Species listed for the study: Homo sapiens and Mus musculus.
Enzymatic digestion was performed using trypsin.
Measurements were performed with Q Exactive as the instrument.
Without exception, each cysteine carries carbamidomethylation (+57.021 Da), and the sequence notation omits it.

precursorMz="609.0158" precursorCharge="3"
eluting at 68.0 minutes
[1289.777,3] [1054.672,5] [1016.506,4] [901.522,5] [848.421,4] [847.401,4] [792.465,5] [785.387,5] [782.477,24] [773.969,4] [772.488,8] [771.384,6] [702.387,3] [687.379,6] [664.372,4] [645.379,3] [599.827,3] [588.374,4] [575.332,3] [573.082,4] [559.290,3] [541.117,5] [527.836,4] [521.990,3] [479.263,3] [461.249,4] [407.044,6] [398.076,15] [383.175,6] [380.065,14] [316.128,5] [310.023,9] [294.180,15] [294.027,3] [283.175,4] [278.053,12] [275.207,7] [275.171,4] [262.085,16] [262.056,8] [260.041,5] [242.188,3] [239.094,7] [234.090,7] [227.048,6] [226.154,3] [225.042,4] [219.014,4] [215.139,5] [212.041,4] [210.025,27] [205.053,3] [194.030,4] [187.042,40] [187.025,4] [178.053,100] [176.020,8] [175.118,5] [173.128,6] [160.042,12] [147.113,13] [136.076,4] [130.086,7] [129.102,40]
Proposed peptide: TCPKGLNPGKAIAEIKK (90%)
Calculated monoisotopic mass: 1824.0291 Da; Mass error: -2.0 ppm; Explained intensity: 26%; Bond coverage: 7 of 16; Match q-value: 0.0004; Observed mass: 1824.026 Da
Ions assigned:
y1-H2O 129.102
y1-NH3 130.086
y1 147.113
a2 234.090
b2 262.085
y2 275.207
y15+++ 521.990
y10++ 527.836
y16+++ 575.332
y5 588.374
b7 771.384
y7 772.488
y15-NH3++ 773.969
y15++ 782.477
y10 1054.672